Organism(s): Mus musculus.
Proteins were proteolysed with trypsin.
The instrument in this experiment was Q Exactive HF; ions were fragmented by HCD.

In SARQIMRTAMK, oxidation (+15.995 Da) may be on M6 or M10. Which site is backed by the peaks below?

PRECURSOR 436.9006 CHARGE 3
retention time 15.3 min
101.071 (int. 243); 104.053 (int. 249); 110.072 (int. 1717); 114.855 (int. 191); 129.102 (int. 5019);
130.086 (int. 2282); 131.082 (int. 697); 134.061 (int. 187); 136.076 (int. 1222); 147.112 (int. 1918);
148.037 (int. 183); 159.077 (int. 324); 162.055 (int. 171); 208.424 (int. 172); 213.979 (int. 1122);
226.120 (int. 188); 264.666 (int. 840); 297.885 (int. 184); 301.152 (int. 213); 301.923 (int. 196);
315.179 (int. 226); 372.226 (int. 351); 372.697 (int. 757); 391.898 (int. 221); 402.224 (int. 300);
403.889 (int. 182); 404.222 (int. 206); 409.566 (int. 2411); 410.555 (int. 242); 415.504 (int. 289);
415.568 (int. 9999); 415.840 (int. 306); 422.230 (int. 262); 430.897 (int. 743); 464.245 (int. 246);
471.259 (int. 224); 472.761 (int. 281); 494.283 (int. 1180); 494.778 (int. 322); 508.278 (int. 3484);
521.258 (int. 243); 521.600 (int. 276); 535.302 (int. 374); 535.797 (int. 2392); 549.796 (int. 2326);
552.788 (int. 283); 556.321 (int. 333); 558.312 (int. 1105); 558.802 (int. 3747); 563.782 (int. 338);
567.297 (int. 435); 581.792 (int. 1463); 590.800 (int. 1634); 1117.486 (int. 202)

SARQIMRTAM[Oxidation]K, modified at M10. Putting the modification on M10 matches b7^2+ at 422.230, b8^2+ at 472.761 and b9^2+ at 508.278; putting it on M6 does not.

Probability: 98%
Marked peaks:
101.071  imm. Q
104.053  imm. M
129.102  y1-H2O
130.086  y1-NH3
131.082  a2
147.112  y1
159.077  b2
315.179  b3
415.568  parent-CH4SO^3+
422.230  b7^2+
430.897  parent-H2O^3+
464.245  b8-NH3^2+
472.761  b8^2+
508.278  b9^2+
556.321  b5
567.297  y9-NH3^2+
581.792  b10^2+